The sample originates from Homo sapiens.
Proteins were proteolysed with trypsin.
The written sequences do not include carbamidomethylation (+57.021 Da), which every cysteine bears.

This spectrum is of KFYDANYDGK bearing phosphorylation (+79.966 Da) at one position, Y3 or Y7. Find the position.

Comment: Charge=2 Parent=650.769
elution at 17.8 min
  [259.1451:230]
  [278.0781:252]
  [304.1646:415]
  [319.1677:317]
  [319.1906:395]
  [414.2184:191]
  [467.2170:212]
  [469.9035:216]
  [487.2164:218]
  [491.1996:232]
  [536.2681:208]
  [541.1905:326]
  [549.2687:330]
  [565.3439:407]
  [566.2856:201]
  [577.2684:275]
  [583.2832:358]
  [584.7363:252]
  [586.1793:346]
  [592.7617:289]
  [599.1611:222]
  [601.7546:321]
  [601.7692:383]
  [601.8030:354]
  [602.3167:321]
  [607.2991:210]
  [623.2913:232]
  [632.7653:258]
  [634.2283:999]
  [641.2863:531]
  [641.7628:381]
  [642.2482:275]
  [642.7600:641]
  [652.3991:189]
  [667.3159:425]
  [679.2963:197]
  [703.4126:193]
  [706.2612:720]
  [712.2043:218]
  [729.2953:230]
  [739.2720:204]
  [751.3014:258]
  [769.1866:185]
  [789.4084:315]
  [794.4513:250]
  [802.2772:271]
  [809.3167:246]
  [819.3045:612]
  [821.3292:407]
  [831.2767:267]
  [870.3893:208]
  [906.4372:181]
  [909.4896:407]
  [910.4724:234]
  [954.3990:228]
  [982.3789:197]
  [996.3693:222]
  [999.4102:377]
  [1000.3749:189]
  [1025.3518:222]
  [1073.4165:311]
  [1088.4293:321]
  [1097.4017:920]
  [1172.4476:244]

There is a fit between b(4) at 634.2283, y(6) at 667.3159 and b(6) at 819.3045 and Y3, and none between b(4) at 634.2283, y(6) at 667.3159 and b(6) at 819.3045 and Y7. The residue carrying it is Y3: KFY[Phospho]DANYDGK.

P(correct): 99%
Marked peaks:
b(2)-17: 259.1451
a(3): 491.1996
parent-98^2: 601.7692
b(4): 634.2283
parent-18^2: 641.7628
parent-17^2: 642.2482
y(6): 667.3159
b(6)-17: 802.2772
b(6): 819.3045
b(7): 982.3789
y(8): 1025.3518
b(8): 1097.4017
y(9): 1172.4476